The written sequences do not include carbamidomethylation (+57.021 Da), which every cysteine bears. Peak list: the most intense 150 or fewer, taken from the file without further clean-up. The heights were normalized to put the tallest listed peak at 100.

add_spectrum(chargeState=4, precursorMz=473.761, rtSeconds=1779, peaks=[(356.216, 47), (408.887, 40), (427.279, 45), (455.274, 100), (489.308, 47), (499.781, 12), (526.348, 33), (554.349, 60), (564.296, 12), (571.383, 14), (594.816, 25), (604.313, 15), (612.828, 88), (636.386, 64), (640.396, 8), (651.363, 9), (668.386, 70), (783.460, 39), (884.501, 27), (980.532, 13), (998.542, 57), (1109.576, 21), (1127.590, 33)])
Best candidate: RQAVVNPENTFFSVKR
How sure: firm
Modifications: none | Chemical formula: C84H134N26O24 | Calculated monoisotopic mass: 1891.0064 Da | Backbone bonds with an ion: 9 of 15 | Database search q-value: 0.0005 | Order taken from the database: R1-V4, S13-R16
Ions assigned: b(4) (455.274), y(10)^2+ (612.828), b(6) (668.386), y(5) (636.386), b(5) (554.349), y(8) (998.542), y(4) (489.308), a(4) (427.279), y(10)^3+ (408.887), y(6) (783.460), a(5) (526.348), y(9) (1127.590), y(7) (884.501), b(10) (1109.576), y(10)-17^2+ (604.313), y(8)-18 (980.532), y(9)^2+ (564.296), y(8)^2+ (499.781), b(6)-17 (651.363), a(6) (640.396)

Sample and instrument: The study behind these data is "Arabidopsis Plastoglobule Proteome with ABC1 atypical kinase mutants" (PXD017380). Source species: Arabidopsis thaliana. Recorded for this sample: strain: Col-0; time: 2.5 weeks growth; medium: soil, 16 hour photoperiod. Protein digestion was performed with trypsin. Note that the instrument was Q Exactive.